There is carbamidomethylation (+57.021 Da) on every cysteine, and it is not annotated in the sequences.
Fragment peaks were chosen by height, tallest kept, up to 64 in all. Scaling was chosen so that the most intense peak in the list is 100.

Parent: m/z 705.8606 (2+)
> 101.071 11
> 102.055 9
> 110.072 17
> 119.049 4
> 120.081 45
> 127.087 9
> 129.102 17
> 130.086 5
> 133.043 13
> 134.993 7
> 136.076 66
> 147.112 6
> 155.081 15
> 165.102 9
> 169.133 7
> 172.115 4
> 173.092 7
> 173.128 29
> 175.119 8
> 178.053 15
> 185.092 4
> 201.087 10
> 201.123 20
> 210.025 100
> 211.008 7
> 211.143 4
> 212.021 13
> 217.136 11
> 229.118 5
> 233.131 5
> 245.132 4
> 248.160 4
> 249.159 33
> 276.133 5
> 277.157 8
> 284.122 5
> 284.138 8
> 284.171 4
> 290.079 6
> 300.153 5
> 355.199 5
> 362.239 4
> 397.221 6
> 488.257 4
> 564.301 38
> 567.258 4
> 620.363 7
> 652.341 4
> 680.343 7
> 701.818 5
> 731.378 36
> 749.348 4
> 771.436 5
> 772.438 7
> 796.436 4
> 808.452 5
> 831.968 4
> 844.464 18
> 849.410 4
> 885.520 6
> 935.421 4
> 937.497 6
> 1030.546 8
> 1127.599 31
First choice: GPEPWLGSVQGQR
ID confidence: near certain
Mods: none
Formula: C62H95N19O19
Calculated monoisotopic mass: 1409.7052 Da
Precursor error: +1.1 ppm
Share of listed intensity explained: 27%
Species: Homo sapiens
Annotation:
101.071: imm(Q)
102.055: imm(E)
127.087: a2+
155.081: b2+
175.119: y1+
284.122: b3+
397.221: int. PWL
488.257: y4+
564.301: y10++
567.258: b5+
680.343: b6+
731.378: y7+
844.464: y8+
1030.546: y9+
1127.599: y10+

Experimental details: The material is from Homo sapiens. Experimental condition: strain: HEK293T; material: cells; genotype: FLAG-KAP1 overexpression. Digestion of the proteins employed trypsin. Acquisition: HCD on Q Exactive.